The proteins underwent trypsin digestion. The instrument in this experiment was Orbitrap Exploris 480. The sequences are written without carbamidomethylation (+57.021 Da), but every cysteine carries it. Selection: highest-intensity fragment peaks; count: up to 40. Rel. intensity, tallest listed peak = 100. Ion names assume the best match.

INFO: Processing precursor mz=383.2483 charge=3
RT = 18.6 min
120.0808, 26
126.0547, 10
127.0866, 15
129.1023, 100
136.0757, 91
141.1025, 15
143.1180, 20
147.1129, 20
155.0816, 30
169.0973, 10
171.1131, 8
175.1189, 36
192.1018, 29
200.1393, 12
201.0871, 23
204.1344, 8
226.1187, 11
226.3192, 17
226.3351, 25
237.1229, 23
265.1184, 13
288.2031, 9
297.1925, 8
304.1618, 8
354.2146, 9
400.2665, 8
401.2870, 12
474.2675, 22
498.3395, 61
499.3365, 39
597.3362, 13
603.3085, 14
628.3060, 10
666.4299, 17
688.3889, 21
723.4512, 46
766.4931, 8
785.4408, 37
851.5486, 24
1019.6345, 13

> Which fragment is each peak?
175.1189 y1 +R; 288.2031 y2 +I; 401.2870 y3 +L; 498.3395 y4 +P; 666.4299 y6 +PA; 723.4512 y7 +G; 851.5486 y8 +K; 1019.6345 y10 +PA; 297.1925 b3 +KPA; 226.1187 internal GPA; 354.2146 internal PAKG

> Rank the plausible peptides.
KPAKGPAPLIR [99%]

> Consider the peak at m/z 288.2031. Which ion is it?
The ion at m/z 288.2031 is y2, corresponding to the last 2 residues (IR), charge 1+.